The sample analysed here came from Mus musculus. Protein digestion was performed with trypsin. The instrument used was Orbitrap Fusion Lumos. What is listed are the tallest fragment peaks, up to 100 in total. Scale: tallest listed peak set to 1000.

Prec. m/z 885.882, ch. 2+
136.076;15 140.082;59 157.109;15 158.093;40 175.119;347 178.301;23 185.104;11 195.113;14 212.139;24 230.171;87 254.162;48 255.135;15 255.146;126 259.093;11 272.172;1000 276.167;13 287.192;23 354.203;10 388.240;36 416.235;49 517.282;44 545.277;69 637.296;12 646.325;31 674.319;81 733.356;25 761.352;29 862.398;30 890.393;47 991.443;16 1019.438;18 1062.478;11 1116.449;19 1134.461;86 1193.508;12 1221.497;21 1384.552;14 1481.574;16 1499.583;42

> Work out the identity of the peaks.
immonium Y at 136.076 | y1-H2O at 157.109 | y1-NH3 at 158.093 | y1 at 175.119 | tag ion at 230.171 | y2-H2O at 254.162 | y2-NH3 at 255.146 | internal EE at 259.093 | y2 at 272.172 | b1 at 287.192 | a2 at 388.240 | b2 at 416.235 | a3 at 517.282 | b3 at 545.277 | y5 at 637.296 | a4 at 646.325 | b4 at 674.319 | a5 at 733.356 | b5 at 761.352 | a6 at 862.398 | b6 at 890.393 | a7 at 991.443 | b7 at 1019.438 | b8-H2O at 1116.449 | b8 at 1134.461 | a9 at 1193.508 | b9 at 1221.497 | b10 at 1384.552 | b11-H2O at 1481.574 | b11 at 1499.583

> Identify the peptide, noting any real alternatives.
* [TMT6plex]-GEEESEEDSYDPR, firm

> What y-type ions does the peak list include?
y1, y2 and y5.

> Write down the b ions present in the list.
b1, b2, b3, b4, b5, b6, b7, b8, b9, b10 and b11.